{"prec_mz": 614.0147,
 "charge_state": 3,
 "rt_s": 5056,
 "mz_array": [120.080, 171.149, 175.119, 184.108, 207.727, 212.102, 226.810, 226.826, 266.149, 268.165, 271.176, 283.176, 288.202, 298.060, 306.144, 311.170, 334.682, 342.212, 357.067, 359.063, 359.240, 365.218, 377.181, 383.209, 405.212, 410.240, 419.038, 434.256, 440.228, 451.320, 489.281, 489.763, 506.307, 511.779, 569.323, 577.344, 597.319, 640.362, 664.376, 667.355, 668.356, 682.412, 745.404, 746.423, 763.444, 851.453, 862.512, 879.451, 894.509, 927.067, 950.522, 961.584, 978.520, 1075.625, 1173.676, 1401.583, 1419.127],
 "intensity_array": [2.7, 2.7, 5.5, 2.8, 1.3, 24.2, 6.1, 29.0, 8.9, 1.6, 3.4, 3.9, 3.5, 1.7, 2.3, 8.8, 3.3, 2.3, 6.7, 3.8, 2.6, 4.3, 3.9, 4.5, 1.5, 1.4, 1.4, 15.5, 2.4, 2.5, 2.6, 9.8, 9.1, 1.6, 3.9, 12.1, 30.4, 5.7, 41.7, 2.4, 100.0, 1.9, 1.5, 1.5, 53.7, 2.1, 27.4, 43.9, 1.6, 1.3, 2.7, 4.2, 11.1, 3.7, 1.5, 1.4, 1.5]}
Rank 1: [+304.2071]-EYAPNVVVSAFAIR [near certain, 99%]
Theoretical neutral mass: 1839.0215 Da
Intensity explained: 80%
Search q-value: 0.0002
Neutral mass: 1839.022 Da
Order not fixed by the main ion series: none
Fragment annotation: F immonium = 120.080 | y(1) = 175.119 | int(PN-CO) = 184.108 | int(PN) = 212.102 | y(2)-NH3 = 271.176 | y(2) = 288.202 | int(SAF) = 306.144 | int(PNV) = 311.170 | y(3)-NH3 = 342.212 | y(3) = 359.240 | int(SAFA) = 377.181 | int(VSAF) = 405.212 | int(PNVV) = 410.240 | b(1) = 434.256 | y(4)-NH3 = 489.281 | y(4) = 506.307 | a(2) = 569.323 | y(5) = 577.344 | b(2) = 597.319 | a(3) = 640.362 | y(6) = 664.376 | b(3) = 668.356 | y(7)-NH3 = 746.423 | y(7) = 763.444 | a(5) = 851.453 | y(8) = 862.512 | b(5) = 879.451 | a(6) = 950.522 | y(9) = 961.584 | b(6) = 978.520 | y(10) = 1075.625

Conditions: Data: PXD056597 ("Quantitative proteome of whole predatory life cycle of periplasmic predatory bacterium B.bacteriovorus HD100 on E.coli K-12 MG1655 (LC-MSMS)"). The sample is from Bdellovibrio bacteriovorus HD100. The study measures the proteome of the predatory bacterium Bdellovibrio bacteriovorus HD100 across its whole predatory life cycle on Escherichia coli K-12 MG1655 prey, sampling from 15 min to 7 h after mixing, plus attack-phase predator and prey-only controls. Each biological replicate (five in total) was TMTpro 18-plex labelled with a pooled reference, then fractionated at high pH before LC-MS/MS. Sample details: strain: HD100 and K-12 MG1655; material: cell pellet; genotype: wild type; medium: Ca/HEPES buffer. The protease used was trypsin. Data acquired on Orbitrap Fusion Lumos.